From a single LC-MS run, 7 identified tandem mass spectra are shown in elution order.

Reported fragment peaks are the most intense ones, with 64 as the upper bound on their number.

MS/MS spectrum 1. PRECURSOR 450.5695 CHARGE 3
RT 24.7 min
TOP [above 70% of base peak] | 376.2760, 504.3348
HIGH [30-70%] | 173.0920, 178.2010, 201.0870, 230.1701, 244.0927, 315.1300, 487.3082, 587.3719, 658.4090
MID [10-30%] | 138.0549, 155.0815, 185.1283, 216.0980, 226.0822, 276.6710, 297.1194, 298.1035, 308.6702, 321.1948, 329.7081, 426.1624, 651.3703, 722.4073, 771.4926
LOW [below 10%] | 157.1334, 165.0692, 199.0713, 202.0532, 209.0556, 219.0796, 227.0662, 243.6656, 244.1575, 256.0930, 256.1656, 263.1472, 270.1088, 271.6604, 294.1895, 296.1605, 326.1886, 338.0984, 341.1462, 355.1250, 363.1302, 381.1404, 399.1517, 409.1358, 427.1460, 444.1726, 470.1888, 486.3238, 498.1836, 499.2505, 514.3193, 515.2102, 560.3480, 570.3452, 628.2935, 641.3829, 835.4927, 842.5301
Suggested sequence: AENEALAM[Oxidation]QK[TMT6plex] (secure, 99%)
Matched intensity: 74%
Protein's organism: Mus musculus
Observed mass: 1348.687 Da
Marked peaks: 157.1334 (internal AL-CO), 173.0920 (a2+), 185.1283 (internal AL), 201.0870 (b2+), 216.0980 (internal EN-CO), 219.0796 (internal AM[Oxidation]), 226.0822 (internal EN-H2O), 230.1701 (cleaved tag), 244.0927 (internal EN), 244.1575 (y2-NH3++), 256.1656 (internal ALA), 294.1895 (y3-CH4SO++), 297.1194 (b3-H2O+), 298.1035 (b3-NH3+), 315.1300 (b3+), 326.1886 (y3++), 376.2760 (y1+), 426.1624 (b4-H2O+), 427.1460 (b4-NH3+), 444.1726 (b4+), 486.3238 (y2-H2O+), 487.3082 (y2-NH3+), 498.1836 (b5-NH3+), 504.3348 (y2+), 515.2102 (b5+), 587.3719 (y3-CH4SO+), 628.2935 (b6+), 651.3703 (y3+), 658.4090 (y4-CH4SO+), 722.4073 (y4+), 771.4926 (y5-CH4SO+), 835.4927 (y5+), 842.5301 (y6-CH4SO+)

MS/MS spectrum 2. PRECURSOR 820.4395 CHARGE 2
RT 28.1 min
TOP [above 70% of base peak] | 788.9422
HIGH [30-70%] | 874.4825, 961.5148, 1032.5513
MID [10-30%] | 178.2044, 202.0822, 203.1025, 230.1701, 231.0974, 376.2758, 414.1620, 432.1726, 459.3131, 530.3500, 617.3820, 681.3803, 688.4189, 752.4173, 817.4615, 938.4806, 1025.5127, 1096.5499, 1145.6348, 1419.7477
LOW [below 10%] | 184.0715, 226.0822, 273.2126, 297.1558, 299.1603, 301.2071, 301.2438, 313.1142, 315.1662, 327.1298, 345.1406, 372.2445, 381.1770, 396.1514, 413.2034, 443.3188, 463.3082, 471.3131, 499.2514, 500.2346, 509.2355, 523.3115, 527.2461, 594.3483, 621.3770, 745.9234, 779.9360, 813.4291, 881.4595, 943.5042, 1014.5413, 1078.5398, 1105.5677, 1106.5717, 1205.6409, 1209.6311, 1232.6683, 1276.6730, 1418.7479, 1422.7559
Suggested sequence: [TMT6plex]-NSLASGEASAM[Oxidation]K[TMT6plex] (secure, 99%)
Matched intensity: 55%
Protein's organism: Mus musculus
Observed mass: 1638.864 Da
Cleavage: one end was not made by the enzyme
Marked peaks: 230.1701 (cleaved tag), 376.2758 (y1+), 459.3131 (y2-CH4SO+), 523.3115 (y2+), 530.3500 (y3-CH4SO+), 594.3483 (y3+), 617.3820 (y4-CH4SO+), 681.3803 (y4+), 688.4189 (y5-CH4SO+), 752.4173 (y5+), 817.4615 (y6-CH4SO+), 874.4825 (y7-CH4SO+), 881.4595 (y6+), 938.4806 (y7+), 961.5148 (y8-CH4SO+), 1025.5127 (y8+), 1032.5513 (y9-CH4SO+), 1078.5398 (y9-H2O+), 1096.5499 (y9+), 1145.6348 (y10-CH4SO+), 1209.6311 (y10+), 1232.6683 (y11-CH4SO+)

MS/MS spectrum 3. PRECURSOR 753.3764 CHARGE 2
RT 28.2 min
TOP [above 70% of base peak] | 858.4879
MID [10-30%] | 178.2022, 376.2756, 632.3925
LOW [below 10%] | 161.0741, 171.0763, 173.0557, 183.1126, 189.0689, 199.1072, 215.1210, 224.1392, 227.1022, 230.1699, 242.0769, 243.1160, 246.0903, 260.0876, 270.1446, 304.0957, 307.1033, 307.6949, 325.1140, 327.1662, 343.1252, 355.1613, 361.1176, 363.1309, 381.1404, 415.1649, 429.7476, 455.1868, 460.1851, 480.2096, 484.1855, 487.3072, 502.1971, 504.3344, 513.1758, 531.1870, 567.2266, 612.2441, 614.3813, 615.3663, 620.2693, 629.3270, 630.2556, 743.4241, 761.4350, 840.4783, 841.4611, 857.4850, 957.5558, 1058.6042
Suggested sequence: GMGDSTVPEQQK[TMT6plex] (secure, 99%)
Matched intensity: 77%
Protein's organism: Mus musculus
Observed mass: 1504.738 Da
Marked peaks: 161.0741 (a2+), 173.0557 (internal GD), 189.0689 (b2+), 199.1072 (internal PE-CO), 227.1022 (internal PE), 230.1699 (cleaved tag), 242.0769 (internal GDS-H2O), 246.0903 (b3+), 260.0876 (internal GDS), 304.0957 (internal MGD), 355.1613 (internal PEQ), 361.1176 (b4+), 376.2756 (y1+), 487.3072 (y2-NH3+), 504.3344 (y2+), 531.1870 (b6-H2O+), 614.3813 (y3-H2O+), 615.3663 (y3-NH3+), 630.2556 (b7-H2O+), 632.3925 (y3+), 743.4241 (y4-H2O+), 761.4350 (y4+), 840.4783 (y5-H2O+), 841.4611 (y5-NH3+), 858.4879 (y5+), 957.5558 (y6+), 1058.6042 (y7+)

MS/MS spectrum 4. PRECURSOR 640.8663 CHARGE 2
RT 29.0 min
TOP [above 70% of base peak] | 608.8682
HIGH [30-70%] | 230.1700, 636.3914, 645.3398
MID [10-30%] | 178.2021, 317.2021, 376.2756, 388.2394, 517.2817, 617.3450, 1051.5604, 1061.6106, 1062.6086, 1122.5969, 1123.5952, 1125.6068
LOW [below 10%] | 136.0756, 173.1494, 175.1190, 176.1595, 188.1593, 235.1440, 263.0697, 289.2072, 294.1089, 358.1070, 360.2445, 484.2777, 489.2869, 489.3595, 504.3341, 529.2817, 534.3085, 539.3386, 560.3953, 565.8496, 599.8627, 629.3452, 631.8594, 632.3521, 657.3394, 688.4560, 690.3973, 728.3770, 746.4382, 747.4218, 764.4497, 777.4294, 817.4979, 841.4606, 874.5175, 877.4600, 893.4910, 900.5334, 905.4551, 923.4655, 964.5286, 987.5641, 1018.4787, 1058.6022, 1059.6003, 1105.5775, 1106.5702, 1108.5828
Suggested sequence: [TMT6plex]-SAEQPYK[TMT6plex] (secure, 99%)
Matched intensity: 44%
Protein's organism: Mus musculus
Observed mass: 1279.718 Da
Cleavage: one end was not made by the enzyme
Marked peaks: 136.0756 (imm(Y)), 230.1700 (cleaved tag), 289.2072 (a1+), 317.2021 (b1+), 360.2445 (a2+), 376.2756 (y1+), 388.2394 (b2+), 489.2869 (a3+), 517.2817 (b3+), 539.3386 (y2+), 617.3450 (a4+), 631.8594 (prec-H2O++), 632.3521 (prec-NH3++), 636.3914 (y3+), 645.3398 (b4+), 746.4382 (y4-H2O+), 747.4218 (y4-NH3+), 764.4497 (y4+), 877.4600 (a6+), 893.4910 (y5+), 905.4551 (b6+), 964.5286 (y6+)

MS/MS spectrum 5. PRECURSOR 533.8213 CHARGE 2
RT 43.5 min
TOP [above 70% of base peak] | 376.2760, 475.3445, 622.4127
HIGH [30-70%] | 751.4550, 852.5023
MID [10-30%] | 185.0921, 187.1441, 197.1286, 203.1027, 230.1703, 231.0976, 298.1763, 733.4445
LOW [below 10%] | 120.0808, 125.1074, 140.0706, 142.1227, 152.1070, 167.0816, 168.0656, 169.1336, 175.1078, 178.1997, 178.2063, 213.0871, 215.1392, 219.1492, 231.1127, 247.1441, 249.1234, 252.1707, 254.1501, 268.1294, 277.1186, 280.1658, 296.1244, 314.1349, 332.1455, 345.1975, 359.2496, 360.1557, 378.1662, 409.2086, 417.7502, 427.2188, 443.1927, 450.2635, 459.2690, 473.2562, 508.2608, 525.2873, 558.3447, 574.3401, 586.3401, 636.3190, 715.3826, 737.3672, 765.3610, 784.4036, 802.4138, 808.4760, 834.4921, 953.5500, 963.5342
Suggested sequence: LTTEFVK[TMT6plex] (secure, 99%)
Matched intensity: 83%
Protein's organism: Mus musculus
Observed mass: 1065.628 Da
Marked peaks: 120.0808 (imm(F)), 175.1078 (internal TT-CO), 185.0921 (internal TT-H2O), 187.1441 (a2+), 197.1286 (b2-H2O+), 203.1027 (internal TT), 213.0871 (internal TE-H2O), 215.1392 (b2+), 219.1492 (internal FV-CO), 230.1703 (cleaved tag), 231.0976 (internal TE), 247.1441 (internal FV), 249.1234 (internal EF-CO), 277.1186 (internal EF), 298.1763 (b3-H2O+), 314.1349 (internal TTE-H2O), 332.1455 (internal TTE), 359.2496 (y1-NH3+), 360.1557 (internal TEF-H2O), 376.2760 (y1+), 378.1662 (internal TEF), 417.7502 (y5-H2O++), 427.2188 (b4-H2O+), 475.3445 (y2+), 622.4127 (y3+), 733.4445 (y4-H2O+), 751.4550 (y4+), 834.4921 (y5-H2O+), 852.5023 (y5+), 953.5500 (y6+)

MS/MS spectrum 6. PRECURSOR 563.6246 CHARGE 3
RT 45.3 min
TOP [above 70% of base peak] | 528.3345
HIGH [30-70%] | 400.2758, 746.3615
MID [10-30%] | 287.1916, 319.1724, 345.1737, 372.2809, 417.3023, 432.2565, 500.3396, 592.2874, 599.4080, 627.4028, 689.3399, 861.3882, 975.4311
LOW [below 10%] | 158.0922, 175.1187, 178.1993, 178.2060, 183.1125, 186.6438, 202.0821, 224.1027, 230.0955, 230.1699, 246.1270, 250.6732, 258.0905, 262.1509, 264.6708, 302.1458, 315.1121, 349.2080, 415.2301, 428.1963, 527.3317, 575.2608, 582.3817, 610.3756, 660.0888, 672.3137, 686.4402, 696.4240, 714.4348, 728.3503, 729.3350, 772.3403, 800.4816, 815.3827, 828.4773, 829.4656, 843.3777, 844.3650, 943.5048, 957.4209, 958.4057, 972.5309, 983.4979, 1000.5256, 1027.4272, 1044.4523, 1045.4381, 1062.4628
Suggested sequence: [TMT6plex]-GIQVSNN[Deamidated]GPC[Carbamidomethyl]LGSR (secure, 99%)
Matched intensity: 89%
Protein's organism: Mus musculus
Observed mass: 1687.852 Da
Marked peaks: 158.0922 (y1-NH3+), 175.1187 (y1+), 202.0821 (internal SN), 230.0955 (internal PC[Carbamidomethyl]-CO), 230.1699 (cleaved tag), 258.0905 (internal PC[Carbamidomethyl]), 262.1509 (y2+), 287.1916 (b1+), 302.1458 (y3-NH3+), 315.1121 (internal GPC[Carbamidomethyl]), 319.1724 (y3+), 345.1737 (y6++), 372.2809 (a2+), 400.2758 (b2+), 415.2301 (y4-NH3+), 428.1963 (internal GPC[Carbamidomethyl]L), 432.2565 (y4+), 500.3396 (a3+), 528.3345 (b3+), 575.2608 (y5-NH3+), 592.2874 (y5+), 599.4080 (a4+), 610.3756 (b4-NH3+), 627.4028 (b4+), 672.3137 (y6-NH3+), 686.4402 (a5+), 689.3399 (y6+), 696.4240 (b5-H2O+), 714.4348 (b5+), 728.3503 (y7-H2O+), 729.3350 (y7-NH3+), 746.3615 (y7+), 800.4816 (a6+), 828.4773 (b6+), 843.3777 (y8-H2O+), 844.3650 (y8-NH3+), 861.3882 (y8+), 943.5048 (b7+), 957.4209 (y9-H2O+), 958.4057 (y9-NH3+), 972.5309 (a8+), 975.4311 (y9+), 983.4979 (b8-NH3+), 1000.5256 (b8+), 1044.4523 (y10-H2O+), 1045.4381 (y10-NH3+), 1062.4628 (y10+)

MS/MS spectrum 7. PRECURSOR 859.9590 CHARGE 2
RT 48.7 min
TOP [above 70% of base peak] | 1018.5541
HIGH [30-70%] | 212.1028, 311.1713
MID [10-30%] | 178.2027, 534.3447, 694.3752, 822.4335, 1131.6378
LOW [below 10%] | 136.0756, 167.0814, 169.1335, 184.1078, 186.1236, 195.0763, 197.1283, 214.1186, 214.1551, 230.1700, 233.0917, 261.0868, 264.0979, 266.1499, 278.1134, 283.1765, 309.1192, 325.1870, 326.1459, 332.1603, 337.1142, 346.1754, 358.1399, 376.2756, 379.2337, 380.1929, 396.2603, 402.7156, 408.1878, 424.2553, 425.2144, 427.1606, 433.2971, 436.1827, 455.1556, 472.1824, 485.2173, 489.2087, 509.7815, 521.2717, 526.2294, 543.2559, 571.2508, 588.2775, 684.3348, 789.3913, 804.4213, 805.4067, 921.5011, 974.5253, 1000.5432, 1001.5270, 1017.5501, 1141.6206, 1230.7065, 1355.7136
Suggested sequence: YNPNVLPVQC[Carbamidomethyl]TGK[TMT6plex] (secure, 99%)
Matched intensity: 84%
Protein's organism: Mus musculus
Observed mass: 1717.903 Da
Marked peaks: 136.0756 (imm(Y)), 169.1335 (internal PV-CO), 184.1078 (internal NP-CO), 186.1236 (internal NV-CO), 197.1283 (internal PV), 212.1028 (internal NP), 214.1186 (internal NV), 230.1700 (cleaved tag), 261.0868 (b2-NH3+), 278.1134 (b2+), 311.1713 (internal PNV), 325.1870 (internal PVQ), 326.1459 (internal NPN), 358.1399 (b3-NH3+), 376.2756 (y1+), 424.2553 (internal PNVL), 425.2144 (internal NPNV), 433.2971 (y2+), 472.1824 (b4-NH3+), 485.2173 (internal PVQC[Carbamidomethyl]), 489.2087 (b4+), 509.7815 (y7++), 534.3447 (y3+), 571.2508 (b5-NH3+), 588.2775 (b5+), 684.3348 (b6-NH3+), 694.3752 (y4+), 804.4213 (y5-H2O+), 805.4067 (y5-NH3+), 822.4335 (y5+), 921.5011 (y6+), 1000.5432 (y7-H2O+), 1001.5270 (y7-NH3+), 1018.5541 (y7+), 1131.6378 (y8+), 1230.7065 (y9+)

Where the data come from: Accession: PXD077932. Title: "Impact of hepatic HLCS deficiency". Sampled organism(s): Mus musculus. Sample conditions: run type: fraction series; material: liver; genotype: Hlcs floxed; time: 24 h fasted; tmt mix: eGFP-injected control and iCre-injected Hlcs liver knockout; fraction: 15. Digested with trypsin. How were the spectra acquired? On Orbitrap Fusion Lumos, using HCD.